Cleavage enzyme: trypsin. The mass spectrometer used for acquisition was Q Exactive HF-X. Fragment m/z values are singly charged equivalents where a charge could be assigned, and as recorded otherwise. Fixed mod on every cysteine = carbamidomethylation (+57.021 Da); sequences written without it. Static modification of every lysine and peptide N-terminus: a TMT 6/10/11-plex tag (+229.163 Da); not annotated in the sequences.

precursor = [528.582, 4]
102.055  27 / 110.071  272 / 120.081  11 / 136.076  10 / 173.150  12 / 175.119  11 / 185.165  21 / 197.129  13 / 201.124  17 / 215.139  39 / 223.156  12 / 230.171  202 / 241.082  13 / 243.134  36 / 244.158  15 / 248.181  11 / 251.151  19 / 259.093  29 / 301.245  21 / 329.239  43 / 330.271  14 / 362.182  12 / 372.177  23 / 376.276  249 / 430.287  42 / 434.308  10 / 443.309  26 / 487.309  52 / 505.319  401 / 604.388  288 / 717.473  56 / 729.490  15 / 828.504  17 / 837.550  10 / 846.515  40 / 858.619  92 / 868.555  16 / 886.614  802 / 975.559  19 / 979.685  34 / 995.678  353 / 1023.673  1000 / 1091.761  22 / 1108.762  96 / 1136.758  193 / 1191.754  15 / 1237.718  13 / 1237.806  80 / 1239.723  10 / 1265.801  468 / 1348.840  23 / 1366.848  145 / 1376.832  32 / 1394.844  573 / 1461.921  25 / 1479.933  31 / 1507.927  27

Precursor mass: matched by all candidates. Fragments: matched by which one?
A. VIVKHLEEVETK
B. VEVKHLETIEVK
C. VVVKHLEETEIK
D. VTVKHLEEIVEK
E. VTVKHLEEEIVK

D

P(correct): 99%
Labelled peaks: y1 (376.276), y2 (505.319), y3 (604.388), y4 (717.473), y5 (846.515), y6 (975.559), b1 (329.239), b2 (430.287), b4 (886.614), b5 (1023.673), b6 (1136.758), b7 (1265.801), b8 (1394.844), b9 (1507.927), y2-H2O (487.309), y2-H2O++ (244.158), y5-H2O (828.504), b8-H2O (1376.832), a1 (301.245), a4 (858.619), a5 (995.678), a6 (1108.762), a7 (1237.806), a8 (1366.848), a9 (1479.933), internal-TV (201.124), internal-LE-CO (215.139), internal-HL-CO (223.156), internal-EE-H2O (241.082), internal-LE (243.134), internal-HL (251.151), internal-EE (259.093), internal-LEE (372.177), imm(E) (102.055), imm(H) (110.071), cleaved tag (230.171)